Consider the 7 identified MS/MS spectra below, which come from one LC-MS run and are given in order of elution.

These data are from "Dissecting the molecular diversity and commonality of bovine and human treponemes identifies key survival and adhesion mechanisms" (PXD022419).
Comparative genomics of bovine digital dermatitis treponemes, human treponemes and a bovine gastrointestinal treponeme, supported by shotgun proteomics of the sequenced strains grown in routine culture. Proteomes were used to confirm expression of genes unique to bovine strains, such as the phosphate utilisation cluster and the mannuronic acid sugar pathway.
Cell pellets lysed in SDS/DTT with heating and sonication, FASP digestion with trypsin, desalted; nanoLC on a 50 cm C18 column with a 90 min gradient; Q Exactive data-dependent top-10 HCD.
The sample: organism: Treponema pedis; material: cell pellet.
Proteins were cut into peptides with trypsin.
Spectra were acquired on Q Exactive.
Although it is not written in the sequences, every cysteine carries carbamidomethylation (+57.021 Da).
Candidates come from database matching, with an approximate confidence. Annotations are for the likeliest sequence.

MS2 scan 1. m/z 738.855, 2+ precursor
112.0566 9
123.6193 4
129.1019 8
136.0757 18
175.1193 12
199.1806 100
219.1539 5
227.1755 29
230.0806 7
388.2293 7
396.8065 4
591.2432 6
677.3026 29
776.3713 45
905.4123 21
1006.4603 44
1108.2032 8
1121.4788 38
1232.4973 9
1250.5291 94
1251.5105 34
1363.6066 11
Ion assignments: y1 175.1193, a2 199.1806, b2 227.1755, y3 388.2293, y5 677.3026, y6 776.3713, y7 905.4123, y8 1006.4603, y9 1121.4788, y10 1250.5291, y11 1363.6066
Assignment: IIEDTEVCENVR 0.99

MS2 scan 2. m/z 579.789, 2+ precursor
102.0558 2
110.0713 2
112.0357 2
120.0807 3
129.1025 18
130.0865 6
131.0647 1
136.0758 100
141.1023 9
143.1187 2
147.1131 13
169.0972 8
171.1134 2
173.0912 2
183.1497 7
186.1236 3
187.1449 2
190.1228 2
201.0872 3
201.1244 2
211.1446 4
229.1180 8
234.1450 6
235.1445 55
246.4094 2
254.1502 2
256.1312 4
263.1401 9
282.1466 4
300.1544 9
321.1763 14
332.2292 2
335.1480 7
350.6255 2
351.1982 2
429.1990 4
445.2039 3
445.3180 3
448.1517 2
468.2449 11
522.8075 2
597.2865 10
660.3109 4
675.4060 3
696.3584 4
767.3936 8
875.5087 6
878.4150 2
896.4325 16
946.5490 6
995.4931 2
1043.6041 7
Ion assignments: E immonium 102.0558, F immonium 120.0807, y1-18 129.1025, y1-17 130.0865, Y immonium 136.0758, internal AV-28 143.1187, y1 147.1131, internal AV 171.1134, internal EA-28 173.0912, internal EA 201.0872, internal VE-28 201.1244, internal VE 229.1180, y2 234.1450, a2 235.1445, b2 263.1401, internal VEA-18 282.1466, internal VEA 300.1544, y3 321.1763, internal EAVE 429.1990, b4-18 445.2039, y4 468.2449, y5 597.2865, y6 696.3584, y7 767.3936, y8-18 878.4150, y8 896.4325, y9 995.4931
Assignment: YVEAVEFSSK 0.99

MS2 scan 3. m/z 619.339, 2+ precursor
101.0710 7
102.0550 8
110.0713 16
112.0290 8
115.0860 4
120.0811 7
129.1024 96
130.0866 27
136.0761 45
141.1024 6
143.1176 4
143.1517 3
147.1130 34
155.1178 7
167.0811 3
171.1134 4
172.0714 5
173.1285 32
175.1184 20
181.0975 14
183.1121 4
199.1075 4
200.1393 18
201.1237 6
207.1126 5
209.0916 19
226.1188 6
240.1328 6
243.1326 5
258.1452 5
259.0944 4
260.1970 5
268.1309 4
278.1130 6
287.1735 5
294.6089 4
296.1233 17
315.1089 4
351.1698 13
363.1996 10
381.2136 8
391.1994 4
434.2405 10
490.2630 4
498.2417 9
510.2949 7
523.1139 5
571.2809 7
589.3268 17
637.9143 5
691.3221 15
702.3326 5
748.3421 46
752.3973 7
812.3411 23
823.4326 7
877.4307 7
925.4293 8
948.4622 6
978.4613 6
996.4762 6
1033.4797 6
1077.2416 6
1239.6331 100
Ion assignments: E immonium 102.0550, y1-18 129.1024, y1-17 130.0866, Y immonium 136.0761, y1 147.1130, y2 260.1970, y4 510.2949, b8 978.4613, y8 996.4762
Assignment: KLEELDSYIK 0.90

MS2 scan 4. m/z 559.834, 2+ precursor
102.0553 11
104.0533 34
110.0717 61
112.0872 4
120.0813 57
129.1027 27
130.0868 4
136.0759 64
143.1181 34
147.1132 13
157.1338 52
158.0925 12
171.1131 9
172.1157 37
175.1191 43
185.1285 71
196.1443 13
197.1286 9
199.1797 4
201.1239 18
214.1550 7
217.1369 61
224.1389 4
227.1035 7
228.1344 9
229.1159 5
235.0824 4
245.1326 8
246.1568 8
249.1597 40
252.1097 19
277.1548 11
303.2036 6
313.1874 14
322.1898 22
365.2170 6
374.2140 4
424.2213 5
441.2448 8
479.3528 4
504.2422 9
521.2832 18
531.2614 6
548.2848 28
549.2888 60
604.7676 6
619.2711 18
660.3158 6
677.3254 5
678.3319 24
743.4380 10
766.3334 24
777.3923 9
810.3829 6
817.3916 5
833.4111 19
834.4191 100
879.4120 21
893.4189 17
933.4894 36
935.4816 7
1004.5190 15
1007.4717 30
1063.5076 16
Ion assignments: y1-18 129.1027, y1-17 130.0868, Y immonium 136.0759, y1 147.1132, a2 249.1597, b2 277.1548, y3 303.2036, y8 743.4380
Assignment: LYVGGNIVVGK 0.90

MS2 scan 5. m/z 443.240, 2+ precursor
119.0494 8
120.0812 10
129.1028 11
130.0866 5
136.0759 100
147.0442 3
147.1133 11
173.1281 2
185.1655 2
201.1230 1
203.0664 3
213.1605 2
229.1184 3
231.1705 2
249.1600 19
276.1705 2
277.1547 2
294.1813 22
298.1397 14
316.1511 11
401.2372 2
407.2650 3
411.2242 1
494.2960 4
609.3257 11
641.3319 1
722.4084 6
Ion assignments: F immonium 120.0812, y1-18 129.1028, y1-17 130.0866, Y immonium 136.0759, y1 147.1133, internal SI-28 173.1281, internal SI 201.1230, internal DS 203.0664, internal LD 229.1184, a2 249.1600, y2-18 276.1705, b2 277.1547, y2 294.1813, internal LDS-18 298.1397, internal LDS 316.1511, y3 407.2650, y4 494.2960, y5 609.3257, y6 722.4084
Assignment: YLDSIFK 0.95

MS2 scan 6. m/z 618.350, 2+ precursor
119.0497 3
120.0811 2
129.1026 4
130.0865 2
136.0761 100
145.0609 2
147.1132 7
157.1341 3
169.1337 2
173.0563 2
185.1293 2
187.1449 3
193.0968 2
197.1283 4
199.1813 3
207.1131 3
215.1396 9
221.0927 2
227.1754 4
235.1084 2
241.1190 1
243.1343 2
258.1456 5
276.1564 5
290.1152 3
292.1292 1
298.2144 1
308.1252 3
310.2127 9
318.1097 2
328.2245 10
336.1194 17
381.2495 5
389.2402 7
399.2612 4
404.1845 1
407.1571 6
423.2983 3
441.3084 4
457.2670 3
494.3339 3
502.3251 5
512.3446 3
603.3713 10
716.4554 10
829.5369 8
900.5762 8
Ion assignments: y1-18 129.1026, y1-17 130.0865, Y immonium 136.0761, a2 145.0609, y1 147.1132, internal AL-28 157.1341, b2 173.0563, internal AL 185.1293, internal IT-28 187.1449, internal GY-28 193.0968, internal IT-18 197.1283, internal LI-28 199.1813, internal YA-28 207.1131, internal IT 215.1396, internal GY 221.0927, internal LI 227.1754, internal YA 235.1084, internal LE 243.1343, y2-18 258.1456, y2 276.1564, internal GYA 292.1292, internal ALI 298.2144, a3 308.1252, internal LIT-18 310.2127, b3-18 318.1097, internal LIT 328.2245, b3 336.1194, y3 389.2402, internal ALIT 399.2612, b4 407.1571, internal LITL 441.3084, internal TLLE 457.2670, y4 502.3251, y5 603.3713, y6 716.4554, y7 829.5369, y8 900.5762
Assignment: DGYALITLLEK 0.99

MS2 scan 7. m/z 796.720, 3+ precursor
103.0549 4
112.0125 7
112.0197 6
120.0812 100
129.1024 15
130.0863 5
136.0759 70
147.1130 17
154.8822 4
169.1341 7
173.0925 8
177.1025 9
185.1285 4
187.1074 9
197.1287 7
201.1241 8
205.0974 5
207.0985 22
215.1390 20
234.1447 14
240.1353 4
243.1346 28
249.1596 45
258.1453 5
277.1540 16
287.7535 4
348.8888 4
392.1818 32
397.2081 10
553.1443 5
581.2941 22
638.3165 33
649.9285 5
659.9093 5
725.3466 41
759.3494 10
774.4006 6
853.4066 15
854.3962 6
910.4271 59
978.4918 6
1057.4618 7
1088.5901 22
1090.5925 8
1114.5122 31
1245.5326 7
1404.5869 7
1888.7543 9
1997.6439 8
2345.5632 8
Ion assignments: F immonium 120.0812, y1-18 129.1024, y1-17 130.0863, Y immonium 136.0759, y1 147.1130, internal GF-28 177.1025, internal IA 185.1285, internal SL 201.1241, internal GF 205.0974, a2 215.1390, y2 234.1447, internal SGL-18 240.1353, b2 243.1346, internal SGL 258.1453, y3 397.2081, y5 581.2941, y6 638.3165, y7 725.3466, b8 759.3494, y9 853.4066, y10 910.4271, y12 1114.5122
Assignment: LESSGLGDIASLMGFGGASGPSYSK 0.99